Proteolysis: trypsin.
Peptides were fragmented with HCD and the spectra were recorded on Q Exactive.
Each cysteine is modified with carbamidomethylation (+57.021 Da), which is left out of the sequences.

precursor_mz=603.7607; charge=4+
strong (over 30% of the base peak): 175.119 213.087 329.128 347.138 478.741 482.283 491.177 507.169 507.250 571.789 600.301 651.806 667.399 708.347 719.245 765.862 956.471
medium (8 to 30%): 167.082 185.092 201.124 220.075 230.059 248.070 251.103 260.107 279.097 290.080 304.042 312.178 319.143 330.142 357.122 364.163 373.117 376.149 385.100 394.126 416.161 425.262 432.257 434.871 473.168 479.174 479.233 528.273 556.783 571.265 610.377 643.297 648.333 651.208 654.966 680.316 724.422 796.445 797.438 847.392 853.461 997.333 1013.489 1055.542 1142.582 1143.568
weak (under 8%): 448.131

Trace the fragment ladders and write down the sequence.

Precursor m/z = 603.7607, charge = 4+, neutral mass = 2411.014 Da.

y ladder (C-terminus first), start = water + proton (19.018):
y1 175.119: +156.101 = R
y2 312.178: +137.059 = H
y3 425.262: +113.084 = L/I
y4 482.283: +57.021 = G
y5 610.377: +128.094 = K
y6 667.399: +57.022 = G
y7 796.445: +129.046 = E
y8 956.471: +160.026 = C(+57.02)
y9 1055.542: +99.071 = V
y10 1142.582: +87.040 = S
Gap between the last y ion and the whole peptide (MH+): 1269.44 = a stretch of undetermined residues

b series | from N-terminus | start H+ (1.007):
b2 248.070: +247.063 = a mass that would fit C(+57.02) + S
b3 347.138: +99.068 = V
b4 507.169: +160.031 = C(+57.02)
b6 719.245: +212.076 = a mass that would fit D + P
b8 997.333: +278.088 = a mass that would fit D + Y, or M + M(+15.99)

Given the precursor mass, the b ion at 997.333 and the y ion at 1142.582 break bonds that are 273.11 apart: a mass that would fit C(+57.02) + L/I, or S + W

Sequence with mass gaps: {247.063}VC{212.076}{278.088}{273.11}SVCEGKGLHR. L = Leu or Ile.

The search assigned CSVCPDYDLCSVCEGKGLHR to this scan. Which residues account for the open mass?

- C[+57.0215]S: calculated 247.063, observed 247.063
- PD: calculated 212.080, observed 212.076
- YD: calculated 278.090, observed 278.088
- LC[+57.0215]: calculated 273.115, observed 273.11
Whole peptide: calculated 2411.013 Da, measured 2411.014.

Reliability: 99%
What each peak is: 175.119 [y1], 185.092 [internal PD-CO], 213.087 [internal PD], 220.075 [a2], 230.059 [b2-H2O], 248.070 [b2], 251.103 [internal DY-CO], 260.107 [internal VC], 279.097 [internal DY], 290.080 [internal CE], 312.178 [y2], 319.143 [a3], 329.128 [b3-H2O], 347.138 [b3], 373.117 [internal CPD], 376.149 [internal PDY], 394.126 [internal DYD], 425.262 [y3], 434.871 [y11(3+)], 478.741 [y8(2+)], 479.174 [a4], 482.283 [y4], 491.177 [internal PDYD], 507.169 [b4], 528.273 [y9(2+)], 571.789 [y10(2+)], 610.377 [y5], 643.297 [y11-NH3(2+)], 651.806 [y11(2+)], 667.399 [y6], 708.347 [y12(2+)], 719.245 [b6], 765.862 [y13(2+)], 796.445 [y7], 847.392 [y14(2+)], 956.471 [y8], 997.333 [b8], 1055.542 [y9], 1142.582 [y10]